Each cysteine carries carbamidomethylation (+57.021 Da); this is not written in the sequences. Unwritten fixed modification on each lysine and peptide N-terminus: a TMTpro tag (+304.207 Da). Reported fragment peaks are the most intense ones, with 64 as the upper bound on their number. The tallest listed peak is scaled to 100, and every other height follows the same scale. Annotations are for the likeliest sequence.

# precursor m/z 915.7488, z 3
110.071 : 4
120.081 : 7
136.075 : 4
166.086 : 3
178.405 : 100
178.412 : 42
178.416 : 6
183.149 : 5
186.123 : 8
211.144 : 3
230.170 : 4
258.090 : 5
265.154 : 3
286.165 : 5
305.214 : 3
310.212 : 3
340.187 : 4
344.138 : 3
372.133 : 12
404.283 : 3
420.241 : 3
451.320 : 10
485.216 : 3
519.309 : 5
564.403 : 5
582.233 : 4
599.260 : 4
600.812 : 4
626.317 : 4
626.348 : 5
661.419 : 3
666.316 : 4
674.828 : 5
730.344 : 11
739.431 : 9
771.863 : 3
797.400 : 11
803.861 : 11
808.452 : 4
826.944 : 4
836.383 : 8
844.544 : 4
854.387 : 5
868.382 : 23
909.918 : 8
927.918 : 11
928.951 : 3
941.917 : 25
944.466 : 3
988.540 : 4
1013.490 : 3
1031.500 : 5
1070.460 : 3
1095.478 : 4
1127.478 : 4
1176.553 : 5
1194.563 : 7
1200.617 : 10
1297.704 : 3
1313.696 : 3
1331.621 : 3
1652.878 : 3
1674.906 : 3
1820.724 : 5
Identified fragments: {"166.09": "y1 +F", "265.15": "y2 +V", "404.28": "b1 +V", "519.31": "b2 +D", "797.40": "b4 +YD", "944.47": "b5 +F", "1031.50": "b6 +S", "1194.56": "b7 +Y", "1331.62": "b8 +H", "666.32": "b8(2+)", "730.34": "b9(2+) +Q", "803.86": "b10(2+) +M[Oxidation]", "868.38": "b11(2+) +E", "941.92": "b12(2+) +F", "1070.46": "b14(2+) +PC", "1127.48": "b15(2+) +N", "1013.49": "b6-H2O", "1176.55": "b7-H2O", "372.13": "int PCN", "485.22": "int PCNI", "599.26": "int PCNIN", "110.07": "imm(H)", "120.08": "imm(F)", "136.08": "imm(Y)", "305.21": "tag ion"}
Ranked matches: {"VDYDFSYHQM[Oxidation]EFPCNINVF": "99%"}
Molecular formula: C119[13C]7H174N26[15N]2O37S2 | Bond coverage: 15 of 18 | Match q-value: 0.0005 | Protein's organism: Homo sapiens | Specificity: one end was not made by the enzyme

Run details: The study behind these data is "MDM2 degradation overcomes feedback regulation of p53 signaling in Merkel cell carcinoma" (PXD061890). Sample from Homo sapiens. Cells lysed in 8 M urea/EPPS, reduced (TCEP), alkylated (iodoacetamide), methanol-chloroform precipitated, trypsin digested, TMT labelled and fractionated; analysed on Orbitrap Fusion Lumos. Proteins were subjected to digestion with trypsin. Fragmentation by HCD; spectra measured on Orbitrap Fusion Lumos.